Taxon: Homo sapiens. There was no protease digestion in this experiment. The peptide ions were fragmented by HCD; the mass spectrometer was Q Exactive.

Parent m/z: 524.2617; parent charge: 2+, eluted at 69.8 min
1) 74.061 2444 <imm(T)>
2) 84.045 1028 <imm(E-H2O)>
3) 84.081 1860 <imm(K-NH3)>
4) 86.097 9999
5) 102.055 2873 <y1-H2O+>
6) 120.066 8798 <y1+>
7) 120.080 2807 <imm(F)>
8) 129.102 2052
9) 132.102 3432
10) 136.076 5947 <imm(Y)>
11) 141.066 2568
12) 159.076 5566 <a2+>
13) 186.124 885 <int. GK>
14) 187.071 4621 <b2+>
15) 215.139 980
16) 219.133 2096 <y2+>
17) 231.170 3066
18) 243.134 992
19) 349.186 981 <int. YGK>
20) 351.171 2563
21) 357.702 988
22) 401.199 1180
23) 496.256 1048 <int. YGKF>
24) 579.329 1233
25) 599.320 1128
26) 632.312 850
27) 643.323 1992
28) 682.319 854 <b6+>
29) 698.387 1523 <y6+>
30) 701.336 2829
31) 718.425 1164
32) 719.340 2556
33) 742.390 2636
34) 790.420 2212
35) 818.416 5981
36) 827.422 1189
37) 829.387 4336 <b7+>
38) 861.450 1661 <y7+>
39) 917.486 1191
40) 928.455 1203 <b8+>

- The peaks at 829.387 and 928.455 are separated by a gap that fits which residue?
  The gap equals 99.068 and corresponds to valine (V), which has a residue mass of 99.068.

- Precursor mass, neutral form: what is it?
  1046.509 Da, where the mass equals 2 times (m/z − 1.00728).

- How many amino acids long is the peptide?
  The peptide has 9 residues.

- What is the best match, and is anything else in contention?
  {"GEYGKFFVT": "very strong"}